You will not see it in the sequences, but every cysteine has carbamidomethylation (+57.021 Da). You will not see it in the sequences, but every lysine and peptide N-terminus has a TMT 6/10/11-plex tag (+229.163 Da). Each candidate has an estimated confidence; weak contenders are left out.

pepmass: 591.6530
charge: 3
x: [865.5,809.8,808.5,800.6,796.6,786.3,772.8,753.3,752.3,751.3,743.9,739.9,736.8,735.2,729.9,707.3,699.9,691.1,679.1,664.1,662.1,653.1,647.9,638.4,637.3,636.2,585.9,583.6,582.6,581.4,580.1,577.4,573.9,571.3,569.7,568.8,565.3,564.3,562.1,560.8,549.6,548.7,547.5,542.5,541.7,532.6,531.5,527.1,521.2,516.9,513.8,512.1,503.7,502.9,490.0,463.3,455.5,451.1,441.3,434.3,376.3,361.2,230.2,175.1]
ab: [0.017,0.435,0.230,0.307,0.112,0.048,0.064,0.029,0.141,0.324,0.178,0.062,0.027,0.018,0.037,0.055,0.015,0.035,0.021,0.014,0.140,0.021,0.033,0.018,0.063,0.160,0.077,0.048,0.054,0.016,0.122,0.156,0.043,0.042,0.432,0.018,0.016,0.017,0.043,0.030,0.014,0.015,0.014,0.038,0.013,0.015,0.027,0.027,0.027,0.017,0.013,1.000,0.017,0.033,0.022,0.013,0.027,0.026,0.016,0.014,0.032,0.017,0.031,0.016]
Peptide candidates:
  MCDDITKYLR [99%]
Modifications: only the fixed ones; Mass error: +0.3 ppm; Explained intensity: 49%; Backbone bonds with an ion: 6 of 9; Taxon: Saccharomyces cerevisiae; Residues whose order the peaks leave open: M1-C2, Y8-R10
Fragment annotation: 455.5 = y5(2+), 512.1 = y6(2+), 521.2 = b2, 569.7 = y7(2+), 636.2 = b3, 637.3 = b3+i, 662.1 = b7(2+), 751.3 = b4, 752.3 = b4+i, 808.5 = y4

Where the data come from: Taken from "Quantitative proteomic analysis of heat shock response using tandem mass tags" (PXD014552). This one is from Saccharomyces cerevisiae. Sample details: run type: fraction series; method: TMT 2-plex, multinotch SPS-MS3, Orbitrap Fusion; fraction: super-fraction 8. Fragment tolerance: 0.5 m/z.